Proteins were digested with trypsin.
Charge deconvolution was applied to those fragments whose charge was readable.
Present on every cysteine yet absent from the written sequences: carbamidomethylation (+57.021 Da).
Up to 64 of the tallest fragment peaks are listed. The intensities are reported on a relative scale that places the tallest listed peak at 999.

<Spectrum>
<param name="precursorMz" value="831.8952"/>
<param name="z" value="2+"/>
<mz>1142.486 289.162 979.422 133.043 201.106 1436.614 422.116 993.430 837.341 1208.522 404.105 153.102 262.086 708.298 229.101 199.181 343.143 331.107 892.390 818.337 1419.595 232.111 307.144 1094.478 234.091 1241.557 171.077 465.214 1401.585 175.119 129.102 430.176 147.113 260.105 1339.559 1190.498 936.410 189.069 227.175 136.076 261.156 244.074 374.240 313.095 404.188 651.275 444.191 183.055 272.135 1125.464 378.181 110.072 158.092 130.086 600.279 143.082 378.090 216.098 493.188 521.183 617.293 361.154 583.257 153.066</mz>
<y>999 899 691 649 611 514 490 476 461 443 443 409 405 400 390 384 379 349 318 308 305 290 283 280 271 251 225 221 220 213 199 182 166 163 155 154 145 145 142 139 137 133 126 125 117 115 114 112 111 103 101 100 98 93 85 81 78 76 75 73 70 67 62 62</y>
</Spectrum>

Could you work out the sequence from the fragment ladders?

The neutral mass calculated from the precursor m/z 831.8952 and charge 2+ is 1661.776 Da.

y-ion ladder, read starting at the C-terminus, from H2O plus a proton (19.018):
y1 147.113: +128.095 = K
y2 307.144: +160.031 = C(+57.02)
y3 378.181: +71.037 = A
y4 465.214: +87.033 = S
y ion 651.275: +186.061 = a gap (could be W, or A + D, or E + G, in either order)
y ion 708.298: +57.023 = G
y ion 837.341: +129.043 = E
y ion 936.410: +99.069 = V
y ion 993.430: +57.020 = G
y ion 1094.478: +101.048 = T
y ion 1208.522: +114.044 = N
y ion 1339.559: +131.037 = M
y ion 1436.614: +97.055 = P
Between the last y ion and the whole peptide (MH+): 226.17 = a mass that would fit L/I + L/I

That gives [gap 226.17]PMNTGVEG[gap 186.061]SACK; these steps do not settle the rest.

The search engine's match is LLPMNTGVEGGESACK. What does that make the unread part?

226.17: LL, 226.168 by calculation
186.061: GE, 186.064 by calculation
Its calculated mass is 1661.775 Da, and the precursor gives 1661.776.

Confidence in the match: 99%
Ion assignments:
| m/z | ion |
|---|---|
| 129.10 | y1-H2O |
| 130.09 | y1-NH3 |
| 133.04 | imm. C(cam) |
| 147.11 | y1 |
| 199.18 | a2 |
| 227.18 | b2 |
| 307.14 | y2 |
| 343.14 | int(PMN) |
| 361.15 | y3-NH3 |
| 378.18 | y3 |
| 444.19 | int(PMNT) |
| 465.21 | y4 |
| 600.28 | int(PMNTGV) |
| 651.28 | y6 |
| 708.30 | y7 |
| 837.34 | y8 |
| 936.41 | y9 |
| 993.43 | y10 |
| 1094.48 | y11 |
| 1208.52 | y12 |
| 1339.56 | y13 |
| 1419.60 | y14-NH3 |
| 1436.61 | y14 |